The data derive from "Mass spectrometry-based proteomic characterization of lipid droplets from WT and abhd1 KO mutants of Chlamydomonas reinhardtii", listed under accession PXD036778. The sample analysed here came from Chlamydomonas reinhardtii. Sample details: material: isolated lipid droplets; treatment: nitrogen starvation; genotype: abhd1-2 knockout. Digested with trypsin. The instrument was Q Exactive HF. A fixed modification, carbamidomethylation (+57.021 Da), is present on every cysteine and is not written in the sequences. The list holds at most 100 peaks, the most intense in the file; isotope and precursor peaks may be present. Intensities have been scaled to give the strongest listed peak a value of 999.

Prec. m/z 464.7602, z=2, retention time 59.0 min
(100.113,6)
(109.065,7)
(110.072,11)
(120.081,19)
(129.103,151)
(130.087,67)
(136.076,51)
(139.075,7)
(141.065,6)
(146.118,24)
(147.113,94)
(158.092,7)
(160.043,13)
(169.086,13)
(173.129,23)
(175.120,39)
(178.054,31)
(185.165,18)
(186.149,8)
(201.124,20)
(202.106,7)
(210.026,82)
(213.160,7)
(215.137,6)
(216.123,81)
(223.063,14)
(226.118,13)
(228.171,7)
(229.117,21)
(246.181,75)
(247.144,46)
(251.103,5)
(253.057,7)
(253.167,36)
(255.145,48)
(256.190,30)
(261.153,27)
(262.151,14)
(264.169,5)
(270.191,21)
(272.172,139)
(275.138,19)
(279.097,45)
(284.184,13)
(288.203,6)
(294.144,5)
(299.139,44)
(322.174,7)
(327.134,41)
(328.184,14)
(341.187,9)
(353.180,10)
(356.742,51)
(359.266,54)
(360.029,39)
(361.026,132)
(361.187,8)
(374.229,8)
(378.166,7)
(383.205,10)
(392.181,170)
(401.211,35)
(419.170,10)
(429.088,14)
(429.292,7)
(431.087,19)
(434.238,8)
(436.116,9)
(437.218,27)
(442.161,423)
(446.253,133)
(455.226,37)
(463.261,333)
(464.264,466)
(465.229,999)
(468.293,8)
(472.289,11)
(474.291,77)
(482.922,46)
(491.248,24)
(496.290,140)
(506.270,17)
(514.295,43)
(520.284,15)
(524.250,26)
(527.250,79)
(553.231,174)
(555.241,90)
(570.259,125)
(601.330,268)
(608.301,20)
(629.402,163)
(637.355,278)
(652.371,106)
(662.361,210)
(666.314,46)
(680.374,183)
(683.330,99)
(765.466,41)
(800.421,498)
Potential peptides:
1) KYYDLVK - confident
PTMs: none
Theoretical neutral mass: 927.5066 Da
Precursor neutral mass: 927.506 Da
Cleavage: one end was not made by the enzyme
Peak identities: y1-H2O at 129.103, y1-NH3 at 130.087, immonium Y at 136.076, y1 at 147.113, y2-H2O at 228.171, y2 at 246.181, a2 at 264.169, b2-NH3 at 275.138, DLV internal at 328.184, y3 at 359.266, YDL internal at 392.181, b3-H2O at 437.218, YYD internal at 442.161, b3 at 455.226, y4 at 474.291, YDLV internal at 491.248, b4-NH3 at 553.231, b4 at 570.259, y5 at 637.355, b5-NH3 at 666.314, y6 at 800.421